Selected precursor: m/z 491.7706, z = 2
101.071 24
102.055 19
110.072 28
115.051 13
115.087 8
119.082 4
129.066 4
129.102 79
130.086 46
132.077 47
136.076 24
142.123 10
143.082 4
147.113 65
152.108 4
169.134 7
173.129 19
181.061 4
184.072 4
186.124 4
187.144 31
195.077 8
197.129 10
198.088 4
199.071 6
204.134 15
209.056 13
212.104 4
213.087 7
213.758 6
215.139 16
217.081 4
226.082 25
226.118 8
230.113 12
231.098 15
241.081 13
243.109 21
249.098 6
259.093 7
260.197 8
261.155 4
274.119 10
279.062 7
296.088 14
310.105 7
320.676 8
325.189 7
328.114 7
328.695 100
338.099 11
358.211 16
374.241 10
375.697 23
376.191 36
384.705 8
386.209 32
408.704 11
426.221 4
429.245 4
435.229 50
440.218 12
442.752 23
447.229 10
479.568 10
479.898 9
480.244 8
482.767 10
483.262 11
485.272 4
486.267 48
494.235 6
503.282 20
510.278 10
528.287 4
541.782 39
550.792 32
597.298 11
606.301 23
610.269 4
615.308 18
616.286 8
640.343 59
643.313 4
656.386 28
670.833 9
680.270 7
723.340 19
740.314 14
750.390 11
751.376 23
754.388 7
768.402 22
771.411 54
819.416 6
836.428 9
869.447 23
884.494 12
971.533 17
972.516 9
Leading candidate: LTQHENIK
Estimated confidence: 0.99
Also possible: none
Chemical formula: C42H71N13O14
Matched intensity: 41%
Backbone bonds with an ion: 7 of 7
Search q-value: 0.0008
Protein: Spectrin beta chain, non-erythrocytic 1 (Sptbn1, Q62261)
Protein's organism: Mus musculus
Peptide ends: one end was not made by the enzyme
Ion assignments: imm. Q at 101.071, imm. E at 102.055, imm. H at 110.072, y1-H2O at 129.102, y1-NH3 at 130.086, y1 at 147.113, a2 at 187.144, b2-H2O at 197.129, b2 at 215.139, y2 at 260.197, y5(2+) at 320.676, b3-H2O at 325.189, y3 at 374.241, y6-H2O(2+) at 375.697, y6-NH3(2+) at 376.191, y6(2+) at 384.705, y7-H2O(2+) at 426.221, y7(2+) at 435.229, parent-H2O(2+) at 482.767, parent-NH3(2+) at 483.262, y4-H2O at 485.272, int HENI at 494.235, y4 at 503.282, y5 at 640.343, b6 at 723.340, y6-H2O at 750.390, y6-NH3 at 751.376, y6 at 768.402, b7 at 836.428, y7 at 869.447

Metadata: The analysed material came from Mus musculus. Conditions of this sample: strain: C57BL/10J; extract: SDS lysate, MED FASP LysC and trypsin digest. The peptides come from proteins digested with trypsin. Mass spectrometer: Q Exactive HF. Fragmentation method: HCD.